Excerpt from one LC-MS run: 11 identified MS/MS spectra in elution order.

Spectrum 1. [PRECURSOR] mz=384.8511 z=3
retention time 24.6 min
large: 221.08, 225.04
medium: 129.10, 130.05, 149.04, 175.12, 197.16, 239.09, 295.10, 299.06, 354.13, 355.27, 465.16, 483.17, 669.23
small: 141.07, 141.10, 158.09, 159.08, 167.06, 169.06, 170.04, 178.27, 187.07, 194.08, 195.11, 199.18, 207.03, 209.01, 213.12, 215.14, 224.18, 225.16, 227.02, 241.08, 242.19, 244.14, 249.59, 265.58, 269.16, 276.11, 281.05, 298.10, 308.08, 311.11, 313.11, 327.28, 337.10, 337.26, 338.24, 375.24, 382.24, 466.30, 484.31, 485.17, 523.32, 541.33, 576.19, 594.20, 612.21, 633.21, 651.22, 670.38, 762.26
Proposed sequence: KLLESEEC[+45.9877]R
Assignment confidence: highly likely
Runners-up: none close
From protein: Keratin, type II cytoskeletal 71 (Krt71, Q9R0H5)
Taxon: Mus musculus
Measured neutral mass: 1151.531 Da
Peak identities: b3 355.27, y1 175.12, y5 669.23, b3-H2O 337.26, y5-H2O 651.22, y1-NH3 158.09, b2 242.19, b3-NH3 338.24, b2-H2O 224.18, b4-H2O 466.30, b4 484.31, a3 327.28, b2-NH3 225.16

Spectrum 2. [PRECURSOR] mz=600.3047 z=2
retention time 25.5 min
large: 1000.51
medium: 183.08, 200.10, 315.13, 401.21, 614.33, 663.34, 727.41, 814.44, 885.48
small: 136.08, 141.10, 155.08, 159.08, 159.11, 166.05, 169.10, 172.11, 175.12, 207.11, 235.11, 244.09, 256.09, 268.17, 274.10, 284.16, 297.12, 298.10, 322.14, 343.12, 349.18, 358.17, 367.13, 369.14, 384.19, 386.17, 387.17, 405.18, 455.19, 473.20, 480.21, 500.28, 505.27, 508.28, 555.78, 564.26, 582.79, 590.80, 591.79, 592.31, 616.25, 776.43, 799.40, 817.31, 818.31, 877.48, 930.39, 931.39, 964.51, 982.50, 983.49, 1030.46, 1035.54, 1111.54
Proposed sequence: AQDASLNVPER
Assignment confidence: almost certain
Runners-up: none close
Calculated monoisotopic mass: 1198.5942 Da
Bonds covered: 8 of 10
From protein: Myb-binding protein 1A (Mybbp1a, Q7TPV4)
Taxon: Mus musculus
Measured neutral mass: 1198.595 Da
Stretches of unproven order: A1-Q2, P9-E10
Peak identities: y9 1000.51, y3 401.21, y7 814.44, b2 200.10, y8 885.48, y5 614.33, b2-NH3 183.08, b3 315.13, y6 727.41, y4 500.28, b3-NH3 298.10, y10-NH3 1111.54, y1 175.12, b8 799.40, b4 386.17, y3-NH3 384.19, y10-H2O++ 555.78, y9-NH3 983.49, internal QD 244.09, y9-H2O 982.50, b4-NH3 369.14, a2 172.11, a4 358.17, b3-H2O 297.12, b5-H2O 455.19, p-NH3++ 591.79, internal AS 159.08, internal DAS-H2O 256.09, b5 473.20, internal DAS 274.10

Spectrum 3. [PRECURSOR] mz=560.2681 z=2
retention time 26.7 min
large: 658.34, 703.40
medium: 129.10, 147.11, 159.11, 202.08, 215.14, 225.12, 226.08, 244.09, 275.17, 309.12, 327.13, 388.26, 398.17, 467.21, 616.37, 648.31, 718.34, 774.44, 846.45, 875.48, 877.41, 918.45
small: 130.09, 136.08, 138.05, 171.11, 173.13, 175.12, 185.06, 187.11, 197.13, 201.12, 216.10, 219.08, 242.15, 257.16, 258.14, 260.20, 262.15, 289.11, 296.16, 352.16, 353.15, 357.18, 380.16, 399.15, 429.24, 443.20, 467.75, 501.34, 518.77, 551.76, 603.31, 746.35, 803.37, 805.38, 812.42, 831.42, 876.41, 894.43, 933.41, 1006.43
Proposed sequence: SNSLDEEIGR
Assignment confidence: highly likely
Runners-up: none close
Calculated monoisotopic mass: 1118.5204 Da
Bonds covered: 5 of 9
From protein: Kinetochore protein NDC80 homolog (Ndc80, Q9D0F1)
Taxon: Mus musculus
Measured neutral mass: 1118.522 Da
Stretches of unproven order: S1-N2, E6-G9
Peak identities: y6 718.34, y8 918.45, b2 202.08, p-NH3++ 551.76, y5 603.31, y7 831.42, y1 175.12, b2-NH3 185.06, b3 289.11

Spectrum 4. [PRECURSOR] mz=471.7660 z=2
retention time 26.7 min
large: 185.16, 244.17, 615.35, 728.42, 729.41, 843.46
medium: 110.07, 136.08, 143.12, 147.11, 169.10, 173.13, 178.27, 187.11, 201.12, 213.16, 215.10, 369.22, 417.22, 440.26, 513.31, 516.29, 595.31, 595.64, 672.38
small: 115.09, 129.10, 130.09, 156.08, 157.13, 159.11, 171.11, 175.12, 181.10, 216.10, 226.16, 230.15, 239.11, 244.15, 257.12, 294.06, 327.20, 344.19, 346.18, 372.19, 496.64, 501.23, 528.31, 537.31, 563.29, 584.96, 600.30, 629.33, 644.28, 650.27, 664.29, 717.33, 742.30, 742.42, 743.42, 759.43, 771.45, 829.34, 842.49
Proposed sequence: VDISQGVPK
Assignment confidence: almost certain
Runners-up: none close
Calculated monoisotopic mass: 941.5182 Da
Bonds covered: 7 of 8
From protein: 60S ribosomal export protein NMD3 (Nmd3, Q99L48)
Taxon: Mus musculus
Measured neutral mass: 941.517 Da
Stretches of unproven order: Q5-G6
Peak identities: y2 244.17, y6 615.35, y8 843.46, b2 215.10, a2 187.11, y1 147.11, y1-H2O 129.10, y1-NH3 130.09, internal SQGV 372.19, y2-H2O 226.16, b6 600.30, y5 528.31
Likely interfering peptide: AVVGVVAGGGR/2 at m/z 471.28, with b2 171.11, y1 175.12, b4 327.20, y4 346.18, y5 417.22, y6 516.29, y8 672.38, y9 771.45

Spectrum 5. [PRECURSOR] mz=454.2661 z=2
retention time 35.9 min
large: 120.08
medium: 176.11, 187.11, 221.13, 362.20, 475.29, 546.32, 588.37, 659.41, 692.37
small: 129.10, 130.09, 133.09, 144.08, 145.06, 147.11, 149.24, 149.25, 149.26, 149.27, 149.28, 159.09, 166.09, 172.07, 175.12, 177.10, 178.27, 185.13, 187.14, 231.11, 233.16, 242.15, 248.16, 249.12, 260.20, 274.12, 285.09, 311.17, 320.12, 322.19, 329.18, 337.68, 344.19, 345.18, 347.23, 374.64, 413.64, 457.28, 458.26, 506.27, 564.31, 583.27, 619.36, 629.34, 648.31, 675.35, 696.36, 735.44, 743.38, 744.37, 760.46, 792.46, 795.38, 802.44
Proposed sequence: FTIAINTK
Assignment confidence: almost certain
Runners-up: none close
Calculated monoisotopic mass: 906.5175 Da
Bonds covered: 7 of 7
From protein: Polyunsaturated fatty acid 5-lipoxygenase (Alox5, P48999)
Taxon: Mus musculus
Measured neutral mass: 906.518 Da
Stretches of unproven order: none
Peak identities: F immonium 120.08, y6 659.41, b5 546.32, a2 221.13, y4 475.29, b3 362.20, y1 147.11, b2 249.12, y7 760.46, y4-NH3 458.26, b2-H2O 231.11, y1-NH3 130.09, y4-H2O 457.28, b3-H2O 344.19, y1-H2O 129.10, y2 248.16, y3-NH3 345.18, internal INT 329.18, internal IA 185.13, internal INT-H2O 311.17

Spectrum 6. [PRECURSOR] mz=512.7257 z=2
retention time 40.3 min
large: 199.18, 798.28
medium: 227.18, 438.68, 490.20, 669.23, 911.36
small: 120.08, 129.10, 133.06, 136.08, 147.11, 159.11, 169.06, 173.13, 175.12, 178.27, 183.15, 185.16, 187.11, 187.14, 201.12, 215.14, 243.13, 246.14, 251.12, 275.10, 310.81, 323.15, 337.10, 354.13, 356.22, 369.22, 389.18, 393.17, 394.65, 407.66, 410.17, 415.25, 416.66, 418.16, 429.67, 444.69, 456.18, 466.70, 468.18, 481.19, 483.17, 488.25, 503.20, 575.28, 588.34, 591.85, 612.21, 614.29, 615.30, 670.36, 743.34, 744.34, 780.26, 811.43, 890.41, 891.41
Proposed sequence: LLESEEC[+45.9877]R
Assignment confidence: highly likely
Runners-up: none close
Measured neutral mass: 1023.437 Da
Peak identities: y6 798.28, a2 199.18, y5 669.23, y7 911.36, b2 227.18, y6-H2O 780.26, y1 175.12, internal LE-CO 215.14, internal LE 243.13, y7++ 456.18, b3 356.22

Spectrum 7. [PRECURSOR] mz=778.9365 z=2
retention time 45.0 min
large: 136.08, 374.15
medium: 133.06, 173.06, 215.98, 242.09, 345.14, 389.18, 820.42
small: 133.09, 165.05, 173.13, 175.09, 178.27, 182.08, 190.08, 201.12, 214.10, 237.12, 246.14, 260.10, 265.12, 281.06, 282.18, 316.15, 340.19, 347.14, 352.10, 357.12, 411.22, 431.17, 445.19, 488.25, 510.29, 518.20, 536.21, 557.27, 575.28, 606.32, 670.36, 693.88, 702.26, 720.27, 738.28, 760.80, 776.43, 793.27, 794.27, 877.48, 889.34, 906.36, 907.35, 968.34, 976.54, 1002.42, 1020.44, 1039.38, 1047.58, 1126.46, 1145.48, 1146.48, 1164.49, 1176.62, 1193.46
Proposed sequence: AVPLEAVTGLSVTSGR
Assignment confidence: highly likely
Runners-up: none close
Calculated monoisotopic mass: 1555.8570 Da
Bonds covered: 7 of 15
From protein: Unconventional myosin-Ig (Myo1g, Q5SUA5)
Taxon: Mus musculus
Measured neutral mass: 1555.858 Da
Stretches of unproven order: A1-V2, P3-L4, G9-L10, S11-R16
Peak identities: y9 877.48, y14++ 693.88, y8 776.43, y12 1176.62, y10 976.54, b5 510.29, y6 606.32, y11 1047.58

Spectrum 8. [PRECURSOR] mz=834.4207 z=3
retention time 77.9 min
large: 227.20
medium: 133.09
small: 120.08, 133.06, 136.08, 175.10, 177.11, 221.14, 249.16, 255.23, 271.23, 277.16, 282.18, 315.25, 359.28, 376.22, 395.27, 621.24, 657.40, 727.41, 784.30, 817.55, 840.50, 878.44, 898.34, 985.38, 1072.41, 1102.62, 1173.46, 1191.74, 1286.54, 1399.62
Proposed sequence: IYVPALIFGQLLTSSNYDDDEK
Assignment confidence: almost certain
Runners-up: none close
Calculated monoisotopic mass: 2500.2373 Da
Bonds covered: 11 of 21
From protein: DNA topoisomerase 2-alpha (Top2a, Q01320)
Taxon: Mus musculus
Measured neutral mass: 2500.240 Da
Stretches of unproven order: I1-Y2, P4-L6, I7-Q10, D18-K22
Peak identities: b2 277.16, y10 1173.46, a2 249.16, y9 1072.41, y11 1286.54, y8 985.38, b3 376.22, b10 1102.62, y7 898.34, F immonium 120.08, Y immonium 136.08, y5 621.24, b6 657.40, y6 784.30, y12 1399.62

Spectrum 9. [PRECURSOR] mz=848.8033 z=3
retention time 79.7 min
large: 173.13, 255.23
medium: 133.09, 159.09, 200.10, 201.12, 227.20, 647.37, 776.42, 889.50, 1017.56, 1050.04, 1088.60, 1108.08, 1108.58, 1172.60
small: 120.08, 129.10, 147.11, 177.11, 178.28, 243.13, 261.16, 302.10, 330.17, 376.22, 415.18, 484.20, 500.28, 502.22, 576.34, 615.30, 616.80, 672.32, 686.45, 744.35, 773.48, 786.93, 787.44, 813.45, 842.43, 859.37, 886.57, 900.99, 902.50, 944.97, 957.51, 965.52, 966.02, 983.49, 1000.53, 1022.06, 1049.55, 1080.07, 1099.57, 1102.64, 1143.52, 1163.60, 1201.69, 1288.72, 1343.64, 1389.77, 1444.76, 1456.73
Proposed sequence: LFTPVSSVPNITWSELSALELLK
Assignment confidence: highly likely
Runners-up: none close
Calculated monoisotopic mass: 2543.3887 Da
Bonds covered: 8 of 22
From protein: Urea transporter 1 (Slc14a1, Q8VHL0)
Taxon: Mus musculus
Measured neutral mass: 2543.388 Da
Stretches of unproven order: L1-F2, T3-I11, S14-E15, A18-L22
Peak identities: W immonium 159.09, y10 1102.64, y7 773.48, y1-H2O 129.10, y8 886.57, y11 1288.72, F immonium 120.08, y12 1389.77, b8-H2O 813.45, b2 261.16, y1 147.11, y6 686.45
Likely interfering peptide: SLEGDLEDLKDQIAQLEASLSAAK/3 at m/z 848.77, with b2 201.12, b3 330.17, y4 376.22, b5 502.22, y6 576.34, b6 615.30, y7 647.37, b7 744.35, y8 776.42, b8 859.37, y9 889.50, y10 1017.56, y11 1088.60, y12 1201.69, b12 1343.64, y14 1444.76, b13 1456.73

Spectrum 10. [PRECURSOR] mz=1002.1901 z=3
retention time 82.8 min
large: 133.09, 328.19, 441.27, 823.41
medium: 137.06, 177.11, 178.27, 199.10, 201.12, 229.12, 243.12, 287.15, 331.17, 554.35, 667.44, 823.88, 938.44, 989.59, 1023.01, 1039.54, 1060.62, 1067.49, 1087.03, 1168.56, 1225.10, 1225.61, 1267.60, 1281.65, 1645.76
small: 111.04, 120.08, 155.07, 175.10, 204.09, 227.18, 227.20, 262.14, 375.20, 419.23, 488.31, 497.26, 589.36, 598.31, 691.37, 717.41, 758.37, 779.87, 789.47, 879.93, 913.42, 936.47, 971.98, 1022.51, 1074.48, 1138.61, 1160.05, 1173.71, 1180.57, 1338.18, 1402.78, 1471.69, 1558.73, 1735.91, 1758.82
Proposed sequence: VAQATGETPIAVMGEFNDLASLSLTLLDK
Assignment confidence: highly likely
Runners-up: none close
Calculated monoisotopic mass: 3003.5475 Da
Bonds covered: 12 of 28
From protein: DNA-binding protein RFX2 (Rfx2, P48379)
Taxon: Mus musculus
Measured neutral mass: 3003.548 Da
Stretches of unproven order: V1-T8, P9-A11, G14-F16, N17-D18, S21-L22, S23-L24, D28-K29
Peak identities: y10 1060.62, y9 989.59, b11 1039.54, b11-NH3 1022.51, b8 758.37, F immonium 120.08, y7 789.47, y13 1402.78, b12 1138.61, y2 262.14, y5 589.36, y16 1735.91, y4 488.31, y11 1173.71

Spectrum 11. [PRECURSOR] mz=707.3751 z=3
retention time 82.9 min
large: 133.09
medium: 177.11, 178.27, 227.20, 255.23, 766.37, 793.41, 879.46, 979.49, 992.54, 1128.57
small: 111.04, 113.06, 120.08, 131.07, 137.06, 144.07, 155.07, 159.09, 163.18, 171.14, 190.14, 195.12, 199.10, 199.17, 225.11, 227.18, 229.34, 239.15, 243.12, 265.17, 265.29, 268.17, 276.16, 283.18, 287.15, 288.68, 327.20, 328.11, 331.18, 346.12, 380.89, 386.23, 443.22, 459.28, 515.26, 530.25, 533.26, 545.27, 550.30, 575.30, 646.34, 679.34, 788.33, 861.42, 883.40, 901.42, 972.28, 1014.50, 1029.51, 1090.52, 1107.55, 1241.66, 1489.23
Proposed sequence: FGM[+15.9949]LPLGEPAVLISEFLDR
Assignment confidence: highly likely
Runners-up: none close
Calculated monoisotopic mass: 2119.1024 Da
Bonds covered: 7 of 18
From protein: Zinc finger C3HC-type protein 1 (Zc3hc1, Q80YV2)
Taxon: Mus musculus
Measured neutral mass: 2119.103 Da
Stretches of unproven order: F1-E8, P9-A10, F16-R19
Peak identities: y6 766.37, y7 879.46, y8 992.54, b11 1128.57, b8 861.42, y4 550.30, b10 1029.51, b12 1241.66, F immonium 120.08, y5 679.34, internal PLG 268.17
Likely interfering peptide: DTELAEELLQWFLQEEK/3 at m/z 707.69, with y2 276.16, b3 346.12, b5 530.25, y4 533.26, y5 646.34, b7 788.33, y6 793.41, b8 901.42, y7 979.49, b9 1014.50, y8 1107.55

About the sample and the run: This sample is of Mus musculus origin. The study asks which proteins bind the transcription factor RUNX1 in mouse leukemia cells and whether the interactions depend on HDAC1. Mouse CM+ (Cbfb-MYH11) leukemia cells were treated with the HDAC inhibitor entinostat or DMSO for 24 h, and nuclear lysates were immunoprecipitated with anti-RUNX1 antibody for label-free proteomics (four control and five treated replicates). Sample details: strain: CM+ leukemia cells (Cbfb+/56M, Mx1-Cre+), mixed C57BL/6;129S background; material: leukemia cells, nuclear lysate; health: acute myeloid leukemia; treatment: vehicle (DMSO); time: 24 h; extract: anti-RUNX1 immunoprecipitation. The protein sample was treated with trypsin for digestion. Fragmentation was carried out by HCD, with Orbitrap Fusion Lumos as the instrument.